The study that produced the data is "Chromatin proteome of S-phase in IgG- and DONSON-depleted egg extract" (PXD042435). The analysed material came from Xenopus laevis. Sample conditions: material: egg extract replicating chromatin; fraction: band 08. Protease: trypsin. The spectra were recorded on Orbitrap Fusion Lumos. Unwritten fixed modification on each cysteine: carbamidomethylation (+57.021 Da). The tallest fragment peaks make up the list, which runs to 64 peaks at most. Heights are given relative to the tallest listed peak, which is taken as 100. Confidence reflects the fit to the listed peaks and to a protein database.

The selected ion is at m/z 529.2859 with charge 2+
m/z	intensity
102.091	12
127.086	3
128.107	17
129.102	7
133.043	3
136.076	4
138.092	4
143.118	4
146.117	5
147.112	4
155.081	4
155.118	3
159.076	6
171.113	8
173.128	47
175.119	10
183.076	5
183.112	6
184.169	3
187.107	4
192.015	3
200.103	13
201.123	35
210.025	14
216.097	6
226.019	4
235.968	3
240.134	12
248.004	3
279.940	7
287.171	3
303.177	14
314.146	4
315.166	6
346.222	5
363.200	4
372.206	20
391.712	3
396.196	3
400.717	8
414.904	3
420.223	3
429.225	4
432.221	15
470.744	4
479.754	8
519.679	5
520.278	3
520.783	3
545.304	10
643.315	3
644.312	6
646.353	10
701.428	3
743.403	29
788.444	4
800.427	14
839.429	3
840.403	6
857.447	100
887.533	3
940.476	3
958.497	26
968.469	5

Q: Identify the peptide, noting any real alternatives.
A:
1) VTGGPTLEQR: 0.99

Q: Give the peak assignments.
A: y8+ (857.447); a2+ (173.128); b2+ (201.123); y6+ (743.403); y9+ (958.497); y6++ (372.206); y3+ (432.221); y7+ (800.427); y2+ (303.177); b3-H2O+ (240.134); y1+ (175.119); y5+ (646.353); y4+ (545.304); y7++ (400.717); y9++ (479.754); b2-H2O+ (183.112); internal-TGG (216.097); internal-TG (159.076); b4+ (315.166); internal-GP (155.081); y8++ (429.225); y9-H2O++ (470.744); y6-H2O++ (363.200); y8-H2O++ (420.223); y9-H2O+ (940.476); y8-H2O+ (839.429); prec-H2O++ M+1 (520.783); y7-H2O++ (391.712); prec-H2O++ (520.278); internal-GP-CO (127.086); a4+ (287.171)

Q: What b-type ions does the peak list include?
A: b2 and b4.